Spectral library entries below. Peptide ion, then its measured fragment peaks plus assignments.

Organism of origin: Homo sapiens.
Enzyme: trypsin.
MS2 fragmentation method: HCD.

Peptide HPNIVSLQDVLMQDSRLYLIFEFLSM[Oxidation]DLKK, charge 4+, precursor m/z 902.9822
898.983  1.000 (parent-17^4 13C)
235.121  0.886 (b2)
898.731  0.885 (parent-17^4)
1112.095  0.751 (b19^2)
120.082  0.736 (imm. F)
1103.593  0.705 (b10)
737.394  0.646 (y6)
1168.638  0.526 (b20^2)
997.548  0.490 (y8)
1126.595  0.463 (y9)
1004.525  0.456 (b9)
1120.596  0.442
1055.552  0.436 (b18^2)
850.479  0.426 (y7)
898.483  0.409 (parent-18^4)
974.018  0.395 (b17^2)
136.077  0.367 (imm. Y)
1273.662  0.362 (y10)
277.121  0.307 (int. FE)
1103.089  0.285 (b19-18^2)
110.073  0.257 (imm. H)
1159.629  0.250 (b20-18^2)
561.321  0.239 (b5)
981.556  0.236
721.399  0.233
1120.101  0.229
129.104  0.227 (y1-18)
1046.549  0.223 (b18-18^2)
982.533  0.219
502.766  0.216 (b9^2)
331.155  0.214 (b3-18)
1257.664  0.208
1197.133  0.205 (y19^2)
234.137  0.202
1063.561  0.197
933.551  0.196 (y8-64)
275.210  0.195 (y2)
673.397  0.194 (y6-64)
388.295  0.193 (y3)
1111.590  0.190
Reliability: 99%

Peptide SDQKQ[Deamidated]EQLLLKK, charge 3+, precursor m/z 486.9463
129.103  1.000 (y1-18)
501.378  0.627 (y4)
620.375  0.540 (y10-17^2)
388.293  0.411 (y3)
157.061  0.387
614.463  0.383 (y5)
203.067  0.372 (b2)
275.209  0.325 (y2)
147.113  0.322 (y1)
175.072  0.307 (a2)
845.365  0.274 (b7)
619.880  0.228 (y10-18^2)
242.187  0.223 (int. LK)
496.997  0.219
564.856  0.214 (y9^2)
773.415  0.196
130.087  0.175 (y1-17)
717.308  0.172 (b6)
489.240  0.166
240.135  0.154
628.884  0.142 (y10^2)
481.273  0.140 (parent-17^3)
611.863  0.136
686.401  0.136 (y11^2)
413.920  0.127
215.140  0.125
255.021  0.118
455.970  0.117
731.374  0.106
173.093  0.106
556.341  0.106 (y9-17^2)
588.265  0.105 (b5)
1000.612  0.105 (y8)
367.671  0.103
175.120  0.101
199.181  0.097
115.051  0.096
470.234  0.096
363.252  0.096 (y6-17^2)
197.129  0.092
Reliability: 98%